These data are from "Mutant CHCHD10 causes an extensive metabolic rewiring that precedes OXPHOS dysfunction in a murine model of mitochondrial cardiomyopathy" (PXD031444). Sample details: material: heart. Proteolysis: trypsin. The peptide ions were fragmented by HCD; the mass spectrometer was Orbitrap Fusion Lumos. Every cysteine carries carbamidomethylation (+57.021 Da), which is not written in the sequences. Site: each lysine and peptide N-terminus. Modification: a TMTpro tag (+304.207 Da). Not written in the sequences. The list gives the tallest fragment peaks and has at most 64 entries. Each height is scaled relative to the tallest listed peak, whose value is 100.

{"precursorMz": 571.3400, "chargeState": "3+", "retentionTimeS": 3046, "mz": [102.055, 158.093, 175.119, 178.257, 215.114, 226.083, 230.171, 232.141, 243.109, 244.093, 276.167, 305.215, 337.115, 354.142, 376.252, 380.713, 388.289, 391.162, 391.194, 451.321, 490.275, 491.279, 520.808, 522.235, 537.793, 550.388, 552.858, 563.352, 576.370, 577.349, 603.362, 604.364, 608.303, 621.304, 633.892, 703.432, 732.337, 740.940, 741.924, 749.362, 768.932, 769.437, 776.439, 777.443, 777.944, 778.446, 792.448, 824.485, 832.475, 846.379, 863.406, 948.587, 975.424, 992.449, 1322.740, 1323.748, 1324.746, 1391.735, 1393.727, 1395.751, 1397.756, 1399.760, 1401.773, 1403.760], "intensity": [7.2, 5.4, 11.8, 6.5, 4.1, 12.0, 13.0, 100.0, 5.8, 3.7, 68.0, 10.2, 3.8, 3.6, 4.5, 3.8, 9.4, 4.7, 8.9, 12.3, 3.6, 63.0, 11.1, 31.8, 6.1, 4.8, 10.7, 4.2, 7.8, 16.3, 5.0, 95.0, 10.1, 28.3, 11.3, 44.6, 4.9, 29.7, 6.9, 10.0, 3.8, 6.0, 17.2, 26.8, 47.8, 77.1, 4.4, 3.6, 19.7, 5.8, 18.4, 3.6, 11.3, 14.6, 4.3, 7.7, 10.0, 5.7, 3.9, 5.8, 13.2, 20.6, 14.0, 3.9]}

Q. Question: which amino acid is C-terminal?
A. R, arginine.

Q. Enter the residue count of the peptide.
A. 10 residues long.

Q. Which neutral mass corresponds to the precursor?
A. Multiplying (m/z − 1.00728) by 3 gives a neutral mass of 1710.998 Da.

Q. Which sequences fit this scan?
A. GMDKLIVDGR
Confidence in the match: 99%
Not ruled out: none found

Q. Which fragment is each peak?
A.
* 232.141 = y2
* 740.940 = b8²⁺
* 577.349 = b5²⁺
* 175.119 = y1
* 633.892 = b6²⁺
* 520.808 = b4²⁺
* 552.858 = y7²⁺
* 305.215 = tag ion
* 608.303 = b3
* 158.093 = y1-NH3
* 215.114 = y2-NH3